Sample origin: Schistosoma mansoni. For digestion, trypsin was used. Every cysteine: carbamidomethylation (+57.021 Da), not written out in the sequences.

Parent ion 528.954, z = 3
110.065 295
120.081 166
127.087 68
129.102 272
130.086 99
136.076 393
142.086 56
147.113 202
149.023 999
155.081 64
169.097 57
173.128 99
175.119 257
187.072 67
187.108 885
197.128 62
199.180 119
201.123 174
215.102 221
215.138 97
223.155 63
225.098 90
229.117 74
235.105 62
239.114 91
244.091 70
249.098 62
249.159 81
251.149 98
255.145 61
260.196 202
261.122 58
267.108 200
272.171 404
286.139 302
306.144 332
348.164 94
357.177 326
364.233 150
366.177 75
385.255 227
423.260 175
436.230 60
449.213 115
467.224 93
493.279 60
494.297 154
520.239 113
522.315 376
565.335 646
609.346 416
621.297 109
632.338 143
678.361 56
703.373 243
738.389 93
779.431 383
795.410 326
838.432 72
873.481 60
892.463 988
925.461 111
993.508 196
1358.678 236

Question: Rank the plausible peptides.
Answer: LLHEVTPGESHIPR (0.99)

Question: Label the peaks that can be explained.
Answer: y8 = 892.46; y5 = 609.35; y2 = 272.17; y4 = 522.32; y7 = 795.41; y1 = 175.12; y12 = 1358.68; y3 = 385.26; y9 = 993.51; b3 = 364.23; a2 = 199.18; int(PGESHI) = 621.30; int(HEV-H2O) = 348.16; int(HEVT) = 467.22; y6 = 738.39; int(HEV) = 366.18; y2-NH3 = 255.15; b4 = 493.28

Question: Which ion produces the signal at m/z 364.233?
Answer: It is b3 at m/z 364.233: the first 3 residues (LLH), charge 1+.

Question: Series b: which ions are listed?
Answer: b3 and b4.